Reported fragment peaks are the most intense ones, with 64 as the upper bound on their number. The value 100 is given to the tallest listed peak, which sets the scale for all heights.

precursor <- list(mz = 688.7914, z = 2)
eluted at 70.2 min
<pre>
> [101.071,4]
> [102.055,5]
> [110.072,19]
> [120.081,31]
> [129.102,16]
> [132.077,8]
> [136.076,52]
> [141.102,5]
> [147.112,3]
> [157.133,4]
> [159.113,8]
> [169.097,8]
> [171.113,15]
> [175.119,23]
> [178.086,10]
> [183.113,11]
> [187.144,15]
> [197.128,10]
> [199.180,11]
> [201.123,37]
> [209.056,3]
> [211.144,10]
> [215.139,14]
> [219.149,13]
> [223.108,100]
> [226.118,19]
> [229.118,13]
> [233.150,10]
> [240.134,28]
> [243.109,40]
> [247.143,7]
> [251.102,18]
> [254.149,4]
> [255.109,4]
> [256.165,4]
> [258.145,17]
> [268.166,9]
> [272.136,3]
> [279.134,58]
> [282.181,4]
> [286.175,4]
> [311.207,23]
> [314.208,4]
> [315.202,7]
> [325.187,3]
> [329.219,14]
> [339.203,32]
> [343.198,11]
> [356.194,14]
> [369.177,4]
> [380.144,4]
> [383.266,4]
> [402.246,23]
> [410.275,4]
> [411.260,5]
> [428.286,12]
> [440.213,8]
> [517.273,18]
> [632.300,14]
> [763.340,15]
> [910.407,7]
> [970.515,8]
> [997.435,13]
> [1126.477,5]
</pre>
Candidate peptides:
- SYESFMDDLNR - 99%
PTMs: none | Elemental formula: C58H85N15O22S | Explained intensity: 36% | Bond coverage: 8 of 10 | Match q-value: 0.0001 | Organism: Saccharomyces cerevisiae | Residues whose order the peaks leave open: S1-Y2, L9-N10
Assigned peaks:
<pre>
> [101.071,4] unknown
> [102.055,5] immonium E
> [110.072,19] unknown
> [120.081,31] immonium F
> [129.102,16] unknown
> [132.077,8] unknown
> [136.076,52] immonium Y
> [141.102,5] unknown
> [147.112,3] unknown
> [157.133,4] unknown
> [159.113,8] unknown
> [169.097,8] unknown
> [171.113,15] unknown
> [175.119,23] y1
> [178.086,10] unknown
> [183.113,11] unknown
> [187.144,15] unknown
> [197.128,10] unknown
> [199.180,11] unknown
> [201.123,37] unknown
> [209.056,3] unknown
> [211.144,10] unknown
> [215.139,14] unknown
> [219.149,13] unknown
> [223.108,100] a2
> [226.118,19] unknown
> [229.118,13] unknown
> [233.150,10] unknown
> [240.134,28] unknown
> [243.109,40] unknown
> [247.143,7] unknown
> [251.102,18] b2
> [254.149,4] unknown
> [255.109,4] unknown
> [256.165,4] unknown
> [258.145,17] unknown
> [268.166,9] unknown
> [272.136,3] y2-NH3
> [279.134,58] unknown
> [282.181,4] unknown
> [286.175,4] unknown
> [311.207,23] unknown
> [314.208,4] unknown
> [315.202,7] unknown
> [325.187,3] unknown
> [329.219,14] unknown
> [339.203,32] unknown
> [343.198,11] unknown
> [356.194,14] unknown
> [369.177,4] unknown
> [380.144,4] b3
> [383.266,4] unknown
> [402.246,23] y3
> [410.275,4] unknown
> [411.260,5] unknown
> [428.286,12] unknown
> [440.213,8] unknown
> [517.273,18] y4
> [632.300,14] y5
> [763.340,15] y6
> [910.407,7] y7
> [970.515,8] unknown
> [997.435,13] y8
> [1126.477,5] y9
</pre>

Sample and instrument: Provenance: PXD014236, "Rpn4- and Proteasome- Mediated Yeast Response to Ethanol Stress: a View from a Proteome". Sample: Saccharomyces cerevisiae. Experimental condition: medium: YPD. Protein cleavage by trypsin. Mass spectrometer: Q Exactive HF.